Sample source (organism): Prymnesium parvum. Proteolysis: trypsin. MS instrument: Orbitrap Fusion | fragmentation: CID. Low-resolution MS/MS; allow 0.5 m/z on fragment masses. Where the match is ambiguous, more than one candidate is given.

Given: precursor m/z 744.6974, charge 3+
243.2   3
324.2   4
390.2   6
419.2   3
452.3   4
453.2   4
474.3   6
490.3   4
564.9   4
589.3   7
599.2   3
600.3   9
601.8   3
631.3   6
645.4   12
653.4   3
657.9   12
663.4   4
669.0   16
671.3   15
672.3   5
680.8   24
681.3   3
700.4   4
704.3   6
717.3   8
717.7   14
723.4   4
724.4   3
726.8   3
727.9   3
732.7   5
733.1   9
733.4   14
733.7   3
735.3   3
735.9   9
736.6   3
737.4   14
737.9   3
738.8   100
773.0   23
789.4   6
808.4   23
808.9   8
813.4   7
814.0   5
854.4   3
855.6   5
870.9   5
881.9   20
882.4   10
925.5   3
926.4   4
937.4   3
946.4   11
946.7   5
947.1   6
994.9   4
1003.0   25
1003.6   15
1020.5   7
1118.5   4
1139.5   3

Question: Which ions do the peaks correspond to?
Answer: b3-17 at 324.2, b4-18 at 452.3, y4 at 474.3, y5 at 589.3, b5-17 at 600.3, y11^2 at 601.8, y12^2 at 645.4, y19^3 at 669.0, b6-17 at 671.3, b6-17 isotope at 672.3, y13^2 at 680.8, y6 at 704.3, y14^2 at 737.4, precursor-18^3 at 738.8, y15^2 at 773.0, y16^2 at 808.4, b8-18 at 854.4, y17^2 at 881.9, b9-18 at 925.5, y8 at 946.4, y19^2 at 1003.0

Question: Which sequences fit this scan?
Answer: QVLEM(ox)AALASNAANKDDAIDR - very strong, 99%

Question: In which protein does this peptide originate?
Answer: Plasma membrane ATPase (AB1Y20_014485, A0AB34IDV0), residues 346 to 366.